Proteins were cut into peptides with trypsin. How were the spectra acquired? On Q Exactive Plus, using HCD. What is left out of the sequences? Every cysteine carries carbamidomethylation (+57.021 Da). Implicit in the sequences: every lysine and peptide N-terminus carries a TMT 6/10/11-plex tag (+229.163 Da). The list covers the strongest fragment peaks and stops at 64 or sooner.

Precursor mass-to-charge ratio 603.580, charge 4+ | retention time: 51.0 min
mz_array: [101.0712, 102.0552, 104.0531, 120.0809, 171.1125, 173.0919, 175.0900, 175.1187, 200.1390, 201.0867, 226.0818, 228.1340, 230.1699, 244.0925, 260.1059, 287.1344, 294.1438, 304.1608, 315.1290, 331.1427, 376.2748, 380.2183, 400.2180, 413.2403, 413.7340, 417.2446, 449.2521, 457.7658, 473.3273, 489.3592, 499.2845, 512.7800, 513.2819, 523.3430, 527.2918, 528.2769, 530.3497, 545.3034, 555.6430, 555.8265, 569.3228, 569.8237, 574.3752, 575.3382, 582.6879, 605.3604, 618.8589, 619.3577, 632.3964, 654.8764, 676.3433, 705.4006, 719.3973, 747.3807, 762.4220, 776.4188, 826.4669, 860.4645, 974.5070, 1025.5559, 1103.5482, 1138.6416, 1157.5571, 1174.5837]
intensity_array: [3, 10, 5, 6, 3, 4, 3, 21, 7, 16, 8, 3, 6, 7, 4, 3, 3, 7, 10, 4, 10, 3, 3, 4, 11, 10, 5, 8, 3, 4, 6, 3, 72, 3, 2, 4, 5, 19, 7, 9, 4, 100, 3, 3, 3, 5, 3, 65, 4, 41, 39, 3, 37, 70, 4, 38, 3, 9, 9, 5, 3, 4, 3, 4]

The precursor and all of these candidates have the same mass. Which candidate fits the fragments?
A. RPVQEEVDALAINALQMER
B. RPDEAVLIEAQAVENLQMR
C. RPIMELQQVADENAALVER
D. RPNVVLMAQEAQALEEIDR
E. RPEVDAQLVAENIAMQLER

RPEVDAQLVAENIAMQLER, candidate E.

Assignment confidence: high
Annotated peaks: {"569.8237": "b8(2+)", "513.2819": "b7(2+)", "747.3807": "y6", "619.3577": "b9(2+)", "654.8764": "b10(2+)", "676.3433": "y5", "776.4188": "b12(2+)", "719.3973": "b11(2+)", "175.1187": "y1", "545.3034": "y4", "201.0867": "internal AE", "413.7340": "b5(2+)", "102.0552": "immonium E", "417.2446": "y3", "315.1290": "internal DAQ", "974.5070": "y8", "860.4645": "y7", "226.0818": "internal EN-H2O", "304.1608": "y2", "244.0925": "internal EN", "200.1390": "internal NI-CO", "230.1699": "whole tag", "1025.5559": "b7", "449.2521": "b6(2+)", "104.0531": "immonium M", "1138.6416": "b8", "1174.5837": "y10", "413.2403": "internal LVAE", "331.1427": "internal AMQ", "173.0919": "internal AE-CO", "260.1059": "internal MQ", "528.2769": "y4-NH3", "1103.5482": "y9", "101.0712": "immonium Q", "400.2180": "y3-NH3", "171.1125": "internal VA", "826.4669": "b5", "228.1340": "internal NI", "287.1344": "y2-NH3", "1157.5571": "y10-NH3", "527.2918": "y4-H2O"}